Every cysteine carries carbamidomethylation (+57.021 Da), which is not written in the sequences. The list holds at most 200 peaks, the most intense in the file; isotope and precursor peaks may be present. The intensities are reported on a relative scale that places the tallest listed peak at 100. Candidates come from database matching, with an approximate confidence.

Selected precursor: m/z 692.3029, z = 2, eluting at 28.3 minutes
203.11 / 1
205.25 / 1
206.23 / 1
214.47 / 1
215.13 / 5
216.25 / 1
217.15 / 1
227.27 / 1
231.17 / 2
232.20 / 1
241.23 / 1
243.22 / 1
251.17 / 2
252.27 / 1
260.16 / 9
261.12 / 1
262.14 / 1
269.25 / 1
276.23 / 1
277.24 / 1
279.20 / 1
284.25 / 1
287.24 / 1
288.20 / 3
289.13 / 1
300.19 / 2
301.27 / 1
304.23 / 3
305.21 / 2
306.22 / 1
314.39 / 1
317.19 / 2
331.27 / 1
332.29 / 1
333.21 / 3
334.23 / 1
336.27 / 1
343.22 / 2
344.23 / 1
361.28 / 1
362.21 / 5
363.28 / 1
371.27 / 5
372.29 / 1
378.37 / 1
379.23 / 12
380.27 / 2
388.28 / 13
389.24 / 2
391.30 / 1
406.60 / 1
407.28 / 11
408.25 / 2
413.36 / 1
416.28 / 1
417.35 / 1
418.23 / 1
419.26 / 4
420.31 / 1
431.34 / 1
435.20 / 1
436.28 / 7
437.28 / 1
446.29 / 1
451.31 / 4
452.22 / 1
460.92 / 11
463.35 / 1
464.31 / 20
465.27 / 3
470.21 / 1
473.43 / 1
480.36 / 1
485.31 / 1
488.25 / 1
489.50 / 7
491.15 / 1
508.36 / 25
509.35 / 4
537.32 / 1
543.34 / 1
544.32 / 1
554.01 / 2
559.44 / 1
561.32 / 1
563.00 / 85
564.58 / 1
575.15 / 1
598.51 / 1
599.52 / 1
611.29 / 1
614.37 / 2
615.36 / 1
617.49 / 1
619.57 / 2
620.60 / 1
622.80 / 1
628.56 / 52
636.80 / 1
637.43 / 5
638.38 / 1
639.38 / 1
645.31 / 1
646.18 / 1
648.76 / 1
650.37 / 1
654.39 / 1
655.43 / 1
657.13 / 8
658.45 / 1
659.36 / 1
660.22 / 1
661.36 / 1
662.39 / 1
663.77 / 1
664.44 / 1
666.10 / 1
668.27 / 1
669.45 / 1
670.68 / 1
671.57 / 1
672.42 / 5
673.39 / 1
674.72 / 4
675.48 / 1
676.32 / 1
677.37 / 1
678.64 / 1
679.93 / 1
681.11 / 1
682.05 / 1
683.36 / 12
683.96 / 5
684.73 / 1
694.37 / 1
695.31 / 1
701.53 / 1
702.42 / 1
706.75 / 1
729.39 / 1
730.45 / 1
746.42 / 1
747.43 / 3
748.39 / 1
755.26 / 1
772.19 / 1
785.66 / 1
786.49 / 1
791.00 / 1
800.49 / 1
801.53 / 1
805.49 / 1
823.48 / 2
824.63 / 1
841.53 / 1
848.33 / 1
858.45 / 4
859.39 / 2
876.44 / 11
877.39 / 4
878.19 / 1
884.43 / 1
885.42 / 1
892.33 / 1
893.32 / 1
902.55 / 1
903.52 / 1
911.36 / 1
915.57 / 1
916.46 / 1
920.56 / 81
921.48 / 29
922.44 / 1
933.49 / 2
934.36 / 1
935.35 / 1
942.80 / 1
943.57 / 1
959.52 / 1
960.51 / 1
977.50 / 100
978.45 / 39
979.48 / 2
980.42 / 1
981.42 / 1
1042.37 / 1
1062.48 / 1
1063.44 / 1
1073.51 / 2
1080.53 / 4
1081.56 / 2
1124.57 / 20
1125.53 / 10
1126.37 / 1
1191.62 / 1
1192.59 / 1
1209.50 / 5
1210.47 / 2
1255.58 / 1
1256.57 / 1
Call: GAMFGPEGEGFER
Confidence: 99%
Modified residues: none
Formula: C60H86N16O20S
Theoretical neutral mass: 1382.5925 Da
Share of listed intensity explained: 79%
Bond coverage: 9 of 12
Neutral mass: 1382.591 Da
Marked peaks:
260.16  b3
304.23  y2
379.23  a4
407.28  b4
408.25  b4 isotope
436.28  a5
451.31  y3
452.22  y3 isotope
460.92  y8 2+
464.31  b5
465.27  b5 isotope
489.50  y9 2+
508.36  y4
509.35  y4 isotope
563.00  y10 2+
628.56  y11 2+
637.43  y5
638.38  y5 isotope
672.42  b7-H2O
673.39  b7-H2O isotope
683.36  parent-H2O 2+
747.43  b8
748.39  b8 isotope
858.45  b9-H2O
859.39  b9-H2O isotope
876.44  b9
877.39  b9 isotope
920.56  y8
921.48  y8 isotope
933.49  b10
934.36  b10 isotope
977.50  y9
978.45  y9 isotope
1080.53  b11
1081.56  b11 isotope
1124.57  y10
1125.53  y10 isotope
1209.50  b12
1210.47  b12 isotope

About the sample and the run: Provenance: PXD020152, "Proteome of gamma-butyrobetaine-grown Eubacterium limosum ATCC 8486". Organism: Eubacterium limosum. Recorded for this sample: strain: ATCC 8486; genome: CP019962.1; material: cells; treatment: gamma-butyrobetaine as growth substrate; dose: 50 mM; medium: defined anaerobic low salt medium. Digestion enzyme: trypsin. The instrument was Orbitrap Fusion. Low-resolution MS/MS; allow 0.5 m/z on fragment masses.